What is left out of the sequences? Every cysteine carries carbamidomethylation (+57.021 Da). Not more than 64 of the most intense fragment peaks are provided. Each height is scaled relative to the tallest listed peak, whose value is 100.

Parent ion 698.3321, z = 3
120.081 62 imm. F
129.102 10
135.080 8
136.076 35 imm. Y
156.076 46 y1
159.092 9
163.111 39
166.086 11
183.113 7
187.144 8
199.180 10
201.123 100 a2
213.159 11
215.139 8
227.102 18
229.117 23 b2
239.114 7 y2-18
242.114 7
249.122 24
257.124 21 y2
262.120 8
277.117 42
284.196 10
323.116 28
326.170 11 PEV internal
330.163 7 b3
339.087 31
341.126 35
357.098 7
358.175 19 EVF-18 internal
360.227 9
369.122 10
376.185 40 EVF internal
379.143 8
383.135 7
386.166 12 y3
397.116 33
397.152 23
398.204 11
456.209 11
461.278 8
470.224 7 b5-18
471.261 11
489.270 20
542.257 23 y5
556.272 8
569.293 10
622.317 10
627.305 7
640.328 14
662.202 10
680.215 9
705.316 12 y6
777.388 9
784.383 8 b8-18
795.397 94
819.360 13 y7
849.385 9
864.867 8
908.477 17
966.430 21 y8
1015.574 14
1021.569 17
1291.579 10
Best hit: DITGTLSNPEVFNYGVETH [very high, 99%]
Mods: none | Elemental formula: C92H137N23O33 | Theoretical neutral mass: 2091.9749 Da | Cleavages seen: 9 of 18 | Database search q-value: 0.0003 | Protein match: Ribosyldihydronicotinamide dehydrogenase [quinone] (NQO2, P16083) | Organism: Homo sapiens | Order not fixed by the main ion series: D1-I2, G4-V11, G15-V16

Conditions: The material is from Homo sapiens. Sample details: strain: hTERT ipn02.3 2lambda Schwann cell line; material: cultured Schwann cells; genotype: NF2 knockout; clone: NF2 knockout clone 3; medium: DMEM with 10% fetal bovine serum; extract: multiplexed kinase inhibitor bead (MIB) enrichment. Enzymatic digestion was performed using trypsin. Fragmentation by HCD; spectra measured on Q Exactive HF.